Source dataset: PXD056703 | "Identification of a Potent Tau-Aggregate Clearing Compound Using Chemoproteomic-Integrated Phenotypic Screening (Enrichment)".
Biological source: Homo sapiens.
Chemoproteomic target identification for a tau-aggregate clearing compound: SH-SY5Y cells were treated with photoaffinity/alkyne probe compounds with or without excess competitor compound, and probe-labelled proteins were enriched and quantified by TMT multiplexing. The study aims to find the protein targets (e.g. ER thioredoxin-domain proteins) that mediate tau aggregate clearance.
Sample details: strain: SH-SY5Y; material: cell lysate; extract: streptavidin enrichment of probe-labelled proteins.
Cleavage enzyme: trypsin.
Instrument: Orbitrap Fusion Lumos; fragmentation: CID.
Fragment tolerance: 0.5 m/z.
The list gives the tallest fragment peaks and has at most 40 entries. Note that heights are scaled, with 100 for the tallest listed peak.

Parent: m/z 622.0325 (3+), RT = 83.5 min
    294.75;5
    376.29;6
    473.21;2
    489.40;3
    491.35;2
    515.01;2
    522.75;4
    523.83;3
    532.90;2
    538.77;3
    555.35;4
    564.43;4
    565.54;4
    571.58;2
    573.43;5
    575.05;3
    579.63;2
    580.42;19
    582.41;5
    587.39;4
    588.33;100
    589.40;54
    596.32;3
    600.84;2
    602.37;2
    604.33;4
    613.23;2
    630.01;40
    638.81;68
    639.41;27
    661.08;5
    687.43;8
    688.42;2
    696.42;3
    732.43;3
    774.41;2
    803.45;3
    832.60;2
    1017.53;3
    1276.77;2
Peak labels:
| m/z | ion |
|---|---|
| 376.29 | y1 |
| 491.35 | y2 |
| 588.33 | y3 |
| 294.75 | y3(2+) |
| 687.43 | y4 |
| 522.75 | y5(2+) |
| 596.32 | y6(2+) |
| 661.08 | y7(2+) |
| 832.60 | y10(2+) |
| 1276.77 | b9 |
| 638.81 | b9(2+) |
| 587.39 | y6-18(2+) |
| 580.42 | b8-18(2+) |
| 630.01 | b9-18(2+) |
| 688.42 | y4 iso1 |
Ranked matches:
  TVITEEFK(+229.16)VPDK(+229.16) [secure, 99%]
Theoretical neutral mass: 1863.0759 Da | Error: -0.1 ppm | Explained intensity: 64% | Species: Homo sapiens | Measured neutral mass: 1863.076 Da | Order not shown by the fragments: T1-V2, I3-E5